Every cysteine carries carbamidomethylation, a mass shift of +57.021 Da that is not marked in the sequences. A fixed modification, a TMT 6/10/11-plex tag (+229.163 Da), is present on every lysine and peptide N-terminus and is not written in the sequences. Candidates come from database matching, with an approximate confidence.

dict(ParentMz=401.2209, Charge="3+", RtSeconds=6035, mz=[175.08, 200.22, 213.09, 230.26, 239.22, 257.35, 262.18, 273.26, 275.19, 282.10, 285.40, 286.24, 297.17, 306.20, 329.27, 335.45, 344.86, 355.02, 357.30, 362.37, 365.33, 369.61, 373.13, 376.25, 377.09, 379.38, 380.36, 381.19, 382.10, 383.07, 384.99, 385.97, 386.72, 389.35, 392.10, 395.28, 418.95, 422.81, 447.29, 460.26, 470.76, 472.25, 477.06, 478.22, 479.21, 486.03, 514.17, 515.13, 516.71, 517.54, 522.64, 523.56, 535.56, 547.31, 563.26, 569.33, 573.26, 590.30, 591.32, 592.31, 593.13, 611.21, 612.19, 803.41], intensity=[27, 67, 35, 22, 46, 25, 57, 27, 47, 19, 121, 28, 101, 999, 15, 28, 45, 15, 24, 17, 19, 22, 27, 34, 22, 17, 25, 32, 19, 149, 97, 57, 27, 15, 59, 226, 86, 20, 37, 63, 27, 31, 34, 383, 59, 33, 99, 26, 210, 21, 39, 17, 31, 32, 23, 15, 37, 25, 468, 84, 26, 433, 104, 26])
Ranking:
  FTIPDHSR (99%)
PTMs: only the fixed ones
Precursor error: -3.8 ppm
Cleavages seen: 5 of 7
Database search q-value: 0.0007
Ion assignments: 175.08 -> y1, 262.18 -> y2, 611.21 -> y5, 306.20 -> y5 2+, 478.22 -> b2, 591.32 -> b3, 803.41 -> b5, 470.76 -> b6 2+, 381.19 -> y3-H2O, 297.17 -> y5-H2O 2+, 460.26 -> b2-H2O, 573.26 -> b3-H2O, 514.17 -> y4 or b7 2+, 395.28 -> precursor-H2O 3+, 479.21 -> b2 isotope, 592.31 -> b3 isotope, 612.19 -> y5 isotope

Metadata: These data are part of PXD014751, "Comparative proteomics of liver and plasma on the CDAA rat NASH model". Sample: Rattus norvegicus. Sample details: strain: Han Wistar (RjHan:WI); time: 12 weeks on diet; diet: CDAA and CSAA animals mixed in one TMT plex. Proteolysis: trypsin. Acquired on Orbitrap Fusion Lumos with CID. Fragment tolerance: 0.5 m/z.